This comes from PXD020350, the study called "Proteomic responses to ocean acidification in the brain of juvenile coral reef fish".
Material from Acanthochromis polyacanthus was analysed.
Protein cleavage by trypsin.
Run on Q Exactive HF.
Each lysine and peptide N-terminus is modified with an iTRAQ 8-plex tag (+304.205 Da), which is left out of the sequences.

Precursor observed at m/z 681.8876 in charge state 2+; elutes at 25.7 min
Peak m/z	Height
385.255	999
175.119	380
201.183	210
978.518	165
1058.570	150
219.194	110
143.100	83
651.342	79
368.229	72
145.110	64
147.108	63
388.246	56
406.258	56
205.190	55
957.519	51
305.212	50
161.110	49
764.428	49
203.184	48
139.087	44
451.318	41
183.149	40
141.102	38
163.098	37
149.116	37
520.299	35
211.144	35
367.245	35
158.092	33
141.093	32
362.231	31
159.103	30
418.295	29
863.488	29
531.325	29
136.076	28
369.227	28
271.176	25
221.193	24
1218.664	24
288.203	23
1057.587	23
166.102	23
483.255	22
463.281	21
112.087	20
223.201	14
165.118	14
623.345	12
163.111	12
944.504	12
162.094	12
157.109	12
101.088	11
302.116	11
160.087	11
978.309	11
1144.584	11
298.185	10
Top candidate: TGGMIVDPLR
Conf.: secure, 99%
Modified residues: only the fixed ones
Calculated monoisotopic mass: 1361.7644 Da
Explained intensity: 60%
Cleavages seen: 9 of 9
Protein match: Proteasome inhibitor PI31 subunit (A0A3Q1FCR5)
Taxon: Acanthochromis polyacanthus
Ions assigned: 112.087 -> imm. R-NH3; 157.109 -> y1-H2O; 158.092 -> y1-NH3; 175.119 -> y1; 183.149 -> internal PL-CO; 211.144 -> internal PL; 271.176 -> y2-NH3; 288.203 -> y2; 305.212 -> tag ion; 367.245 -> y3-H2O; 368.229 -> y3-NH3; 385.255 -> y3; 406.258 -> b1; 463.281 -> b2; 483.255 -> y4-NH3; 520.299 -> b3; 623.345 -> a4; 651.342 -> b4; 764.428 -> b5; 863.488 -> b6; 957.519 -> y9; 978.518 -> b7